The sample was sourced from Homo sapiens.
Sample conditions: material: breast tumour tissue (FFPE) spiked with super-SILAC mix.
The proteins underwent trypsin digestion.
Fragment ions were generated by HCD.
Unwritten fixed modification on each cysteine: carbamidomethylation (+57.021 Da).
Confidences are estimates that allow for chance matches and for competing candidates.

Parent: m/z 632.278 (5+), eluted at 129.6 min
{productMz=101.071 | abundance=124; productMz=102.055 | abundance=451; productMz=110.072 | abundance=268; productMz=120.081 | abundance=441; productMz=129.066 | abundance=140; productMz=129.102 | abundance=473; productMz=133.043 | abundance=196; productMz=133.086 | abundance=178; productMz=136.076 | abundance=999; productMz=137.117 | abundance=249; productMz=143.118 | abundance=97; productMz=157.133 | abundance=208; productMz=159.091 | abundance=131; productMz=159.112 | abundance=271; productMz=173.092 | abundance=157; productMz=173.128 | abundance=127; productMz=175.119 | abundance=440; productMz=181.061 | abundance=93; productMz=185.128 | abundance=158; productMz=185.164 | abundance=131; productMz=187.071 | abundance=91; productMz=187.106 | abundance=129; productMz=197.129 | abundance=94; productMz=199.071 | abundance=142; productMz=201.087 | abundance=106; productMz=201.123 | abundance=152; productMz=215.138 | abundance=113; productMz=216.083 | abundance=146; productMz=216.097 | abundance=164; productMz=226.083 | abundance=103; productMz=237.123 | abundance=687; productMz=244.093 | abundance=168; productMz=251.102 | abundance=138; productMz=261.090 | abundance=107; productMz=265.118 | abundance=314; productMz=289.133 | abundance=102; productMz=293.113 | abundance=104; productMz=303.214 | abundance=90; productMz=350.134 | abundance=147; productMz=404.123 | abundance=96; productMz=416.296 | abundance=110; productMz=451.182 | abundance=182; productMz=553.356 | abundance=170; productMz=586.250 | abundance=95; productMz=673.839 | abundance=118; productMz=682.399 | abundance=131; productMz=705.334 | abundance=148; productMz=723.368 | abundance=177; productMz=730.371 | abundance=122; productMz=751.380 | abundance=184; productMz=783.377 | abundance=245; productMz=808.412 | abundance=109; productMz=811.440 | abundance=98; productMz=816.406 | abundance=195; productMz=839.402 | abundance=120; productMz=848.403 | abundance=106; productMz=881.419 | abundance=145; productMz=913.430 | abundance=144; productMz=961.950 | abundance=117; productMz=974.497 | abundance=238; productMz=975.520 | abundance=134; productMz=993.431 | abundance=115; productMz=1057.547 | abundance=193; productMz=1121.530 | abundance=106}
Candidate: TYADYESVNECMEGVCKM(+15.99)YEEHLKR
Confidence: high, 99%
Alternatives: none found
PTMs: oxidation on M18
Molecular formula: C132H201N35O47S4
Bonds covered: 14 of 24
Protein: Enhancer of rudimentary homolog (ERH, P84090)
Location: 18-42
Protein's organism: Homo sapiens
Interpreted peaks:
{productMz=101.071 | abundance=124 | ann=n/a; productMz=102.055 | abundance=451 | ann=Imm-E; productMz=110.072 | abundance=268 | ann=Imm-H; productMz=120.081 | abundance=441 | ann=n/a; productMz=129.066 | abundance=140 | ann=n/a; productMz=129.102 | abundance=473 | ann=n/a; productMz=133.043 | abundance=196 | ann=Imm-C(cam); productMz=133.086 | abundance=178 | ann=n/a; productMz=136.076 | abundance=999 | ann=Imm-Y; productMz=137.117 | abundance=249 | ann=n/a; productMz=143.118 | abundance=97 | ann=n/a; productMz=157.133 | abundance=208 | ann=n/a; productMz=159.091 | abundance=131 | ann=n/a; productMz=159.112 | abundance=271 | ann=n/a; productMz=173.092 | abundance=157 | ann=n/a; productMz=173.128 | abundance=127 | ann=n/a; productMz=175.119 | abundance=440 | ann=y1; productMz=181.061 | abundance=93 | ann=n/a; productMz=185.128 | abundance=158 | ann=n/a; productMz=185.164 | abundance=131 | ann=n/a; productMz=187.071 | abundance=91 | ann=n/a; productMz=187.106 | abundance=129 | ann=n/a; productMz=197.129 | abundance=94 | ann=n/a; productMz=199.071 | abundance=142 | ann=n/a; productMz=201.087 | abundance=106 | ann=n/a; productMz=201.123 | abundance=152 | ann=n/a; productMz=215.138 | abundance=113 | ann=n/a; productMz=216.083 | abundance=146 | ann=n/a; productMz=216.097 | abundance=164 | ann=n/a; productMz=226.083 | abundance=103 | ann=n/a; productMz=237.123 | abundance=687 | ann=a2; productMz=244.093 | abundance=168 | ann=n/a; productMz=251.102 | abundance=138 | ann=n/a; productMz=261.090 | abundance=107 | ann=n/a; productMz=265.118 | abundance=314 | ann=b2; productMz=289.133 | abundance=102 | ann=n/a; productMz=293.113 | abundance=104 | ann=n/a; productMz=303.214 | abundance=90 | ann=y2; productMz=350.134 | abundance=147 | ann=internal YAD; productMz=404.123 | abundance=96 | ann=internal NEC; productMz=416.296 | abundance=110 | ann=y3; productMz=451.182 | abundance=182 | ann=b4; productMz=553.356 | abundance=170 | ann=y4; productMz=586.250 | abundance=95 | ann=n/a; productMz=673.839 | abundance=118 | ann=n/a; productMz=682.399 | abundance=131 | ann=y5; productMz=705.334 | abundance=148 | ann=y10^2+; productMz=723.368 | abundance=177 | ann=n/a; productMz=730.371 | abundance=122 | ann=n/a; productMz=751.380 | abundance=184 | ann=y12-CH4SO^2+; productMz=783.377 | abundance=245 | ann=y12^2+; productMz=808.412 | abundance=109 | ann=n/a; productMz=811.440 | abundance=98 | ann=y6; productMz=816.406 | abundance=195 | ann=n/a; productMz=839.402 | abundance=120 | ann=n/a; productMz=848.403 | abundance=106 | ann=n/a; productMz=881.419 | abundance=145 | ann=y14-CH4SO^2+; productMz=913.430 | abundance=144 | ann=y14^2+; productMz=961.950 | abundance=117 | ann=n/a; productMz=974.497 | abundance=238 | ann=y7; productMz=975.520 | abundance=134 | ann=n/a; productMz=993.431 | abundance=115 | ann=y15^2+; productMz=1057.547 | abundance=193 | ann=y8-CH4SO; productMz=1121.530 | abundance=106 | ann=y8}